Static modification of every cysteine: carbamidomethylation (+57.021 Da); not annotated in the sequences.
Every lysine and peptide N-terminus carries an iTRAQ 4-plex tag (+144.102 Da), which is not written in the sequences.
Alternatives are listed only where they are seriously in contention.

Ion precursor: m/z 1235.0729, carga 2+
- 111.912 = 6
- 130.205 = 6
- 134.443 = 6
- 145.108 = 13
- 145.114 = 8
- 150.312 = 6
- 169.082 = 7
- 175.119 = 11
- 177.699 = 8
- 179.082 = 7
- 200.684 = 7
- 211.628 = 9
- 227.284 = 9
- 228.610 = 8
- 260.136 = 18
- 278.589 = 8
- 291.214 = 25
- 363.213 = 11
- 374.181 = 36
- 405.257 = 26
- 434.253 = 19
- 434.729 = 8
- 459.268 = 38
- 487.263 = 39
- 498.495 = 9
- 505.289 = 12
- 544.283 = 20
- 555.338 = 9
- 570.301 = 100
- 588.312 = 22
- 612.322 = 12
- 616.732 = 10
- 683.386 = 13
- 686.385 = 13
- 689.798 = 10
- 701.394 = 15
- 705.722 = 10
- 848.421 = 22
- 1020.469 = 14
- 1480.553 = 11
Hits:
1. DNLTLWTSDMQGDGEEQNK, 99%
Modifications: only the fixed ones; Molecular formula: C97[13C]6H161N27[15N]2O39S; Monoisotopic mass: 2468.1369 Da; Source protein: 14-3-3 protein epsilon (Ywhae, P62259); Organism: Mus musculus; Measured neutral mass: 2468.131 Da
Fragment assignments:
  145.108 whole tag
  260.136 b1
  291.214 y1
  374.181 b2
  405.257 y2
  459.268 a3
  487.263 b3
  570.301 b4-H2O
  588.312 b4
  683.386 b5-H2O
  701.394 b5
  848.421 y6
  1020.469 y8

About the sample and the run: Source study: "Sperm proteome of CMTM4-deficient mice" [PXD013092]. The biological source of the sample is Mus musculus. Sample conditions: material: sperm; itraq mix: Cmtm4 knockout and wild type. Proteolysis: trypsin. The mass spectrometer was Q Exactive.